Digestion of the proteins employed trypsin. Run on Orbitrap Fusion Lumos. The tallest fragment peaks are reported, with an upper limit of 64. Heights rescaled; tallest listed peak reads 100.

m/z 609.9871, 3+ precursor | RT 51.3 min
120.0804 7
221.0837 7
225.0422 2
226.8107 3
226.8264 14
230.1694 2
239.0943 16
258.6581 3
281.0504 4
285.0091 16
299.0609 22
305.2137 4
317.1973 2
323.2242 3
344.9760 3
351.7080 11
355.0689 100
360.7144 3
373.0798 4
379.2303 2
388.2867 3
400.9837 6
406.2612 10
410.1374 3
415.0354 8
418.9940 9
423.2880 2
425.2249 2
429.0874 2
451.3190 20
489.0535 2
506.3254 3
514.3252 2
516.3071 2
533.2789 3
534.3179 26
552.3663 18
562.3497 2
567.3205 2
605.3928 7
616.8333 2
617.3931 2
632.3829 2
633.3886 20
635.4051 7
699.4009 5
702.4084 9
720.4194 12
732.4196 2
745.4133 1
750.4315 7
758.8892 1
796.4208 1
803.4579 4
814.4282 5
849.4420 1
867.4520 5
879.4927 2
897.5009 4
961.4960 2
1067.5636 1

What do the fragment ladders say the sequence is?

From precursor m/z 609.9871 and charge 3+, the neutral mass comes to 1826.939 Da.

y series, C-terminal end first, starting from the mass of water plus a proton (19.018):
y1 451.3190: +432.3012 = K(+304.21)
y2 552.3663: +101.0473 = T
y3 699.4009: +147.0346 = M(+15.99)
y4 814.4282: +115.0273 = D
y5 961.4960: +147.0678 = F
From the last y ion to the intact peptide (MH+): 866.45 = residues left unassigned

The b ions, taken from the N-terminus, build up from a proton (1.007):
b1 406.2612: +405.2539 = T with the terminal +304.21
b2 534.3179: +128.0567 = Q
b3 633.3886: +99.0707 = V
b4 720.4194: +87.0308 = S
b5 867.4520: +147.0326 = M(+15.99)

The matched peptide reads (+304.21)-TQVSM(+15.99)FDM(+15.99)TK(+304.21) and has a calculated mass of 1826.940 Da.

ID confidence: 99%
Peaks accounted for: y1 451.3190, y2 552.3663, y3 699.4009, y4 814.4282, y5 961.4960, b1 406.2612, b2 534.3179, b3 633.3886, b4 720.4194, b5 867.4520, y3-CH4SO 635.4051, y4-CH4SO 750.4315, y4-H2O 796.4208, y5-CH4SO 897.5009, b2-H2O 516.3071, b4-H2O 702.4084, b5-CH4SO 803.4579, b5-H2O 849.4420, a2 506.3254, a3 605.3928, internal M(+15.99)FD 410.1374, imm(F) 120.0804, cleaved tag 305.2137